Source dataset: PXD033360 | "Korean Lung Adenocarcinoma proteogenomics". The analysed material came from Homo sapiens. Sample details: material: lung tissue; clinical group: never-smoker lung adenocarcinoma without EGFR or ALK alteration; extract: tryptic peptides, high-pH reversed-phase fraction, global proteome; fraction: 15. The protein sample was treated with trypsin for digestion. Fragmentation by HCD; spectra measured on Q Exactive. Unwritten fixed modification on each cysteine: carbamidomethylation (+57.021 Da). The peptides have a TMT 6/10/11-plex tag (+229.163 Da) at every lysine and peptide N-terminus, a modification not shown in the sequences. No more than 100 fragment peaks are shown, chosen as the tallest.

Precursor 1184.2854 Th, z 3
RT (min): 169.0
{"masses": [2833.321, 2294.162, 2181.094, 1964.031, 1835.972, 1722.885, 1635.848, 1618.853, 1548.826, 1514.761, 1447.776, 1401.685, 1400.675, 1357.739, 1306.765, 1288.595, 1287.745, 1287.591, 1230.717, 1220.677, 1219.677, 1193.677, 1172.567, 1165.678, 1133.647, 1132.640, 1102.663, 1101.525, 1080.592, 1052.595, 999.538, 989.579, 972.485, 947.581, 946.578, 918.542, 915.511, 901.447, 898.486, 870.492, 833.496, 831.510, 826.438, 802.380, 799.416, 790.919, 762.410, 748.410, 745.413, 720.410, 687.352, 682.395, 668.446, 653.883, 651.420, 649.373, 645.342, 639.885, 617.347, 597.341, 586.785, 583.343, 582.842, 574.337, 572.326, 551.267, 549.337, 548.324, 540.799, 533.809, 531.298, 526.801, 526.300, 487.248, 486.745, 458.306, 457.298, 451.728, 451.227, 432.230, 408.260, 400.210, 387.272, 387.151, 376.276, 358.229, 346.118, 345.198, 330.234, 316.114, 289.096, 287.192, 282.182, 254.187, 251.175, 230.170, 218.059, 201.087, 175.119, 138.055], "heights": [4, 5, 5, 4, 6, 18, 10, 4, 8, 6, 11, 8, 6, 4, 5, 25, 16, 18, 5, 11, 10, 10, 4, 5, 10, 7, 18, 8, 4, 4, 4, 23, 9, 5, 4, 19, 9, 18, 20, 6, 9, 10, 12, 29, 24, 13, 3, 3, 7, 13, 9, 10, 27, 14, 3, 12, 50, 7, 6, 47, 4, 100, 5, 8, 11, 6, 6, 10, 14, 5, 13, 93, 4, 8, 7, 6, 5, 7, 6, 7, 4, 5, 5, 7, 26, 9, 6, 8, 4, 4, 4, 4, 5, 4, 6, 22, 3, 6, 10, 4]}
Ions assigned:
* 175.12 = y1
* 387.27 = y3
* 458.31 = y4
* 668.45 = y6
* 831.51 = y7
* 918.54 = y8
* 989.58 = y9
* 1102.66 = y10
* 1230.72 = y11
* 1287.75 = y12
* 1447.78 = y13
* 1548.83 = y14
* 1635.85 = y15
* 1722.89 = y16
* 1835.97 = y17
* 1964.03 = y19
* 2181.09 = y21
* 2294.16 = y22
* 345.20 = b1
* 432.23 = b2
* 531.30 = b3
* 645.34 = b4
* 799.42 = b6
* 898.49 = b7
* 651.42 = y6-NH3
* 1080.59 = b9-CH4SO
* 1193.68 = b10-CH4SO
* 1306.77 = b11-CH4SO
* 617.35 = a4
* 870.49 = a7
* 282.18 = int. PLA
* 289.10 = int. CGA
* 346.12 = int. CGQ
* 230.17 = cleaved tag
Candidate sequences: {"DSVNPGVM(ox)VLLGCGALSSTCGQLASYPLALVR": "99%"}
Mods: oxidation on M8; Stretches of unproven order: P5-G6, M8-L10, G12-C13, G14-A15, P27-L28, L30-V31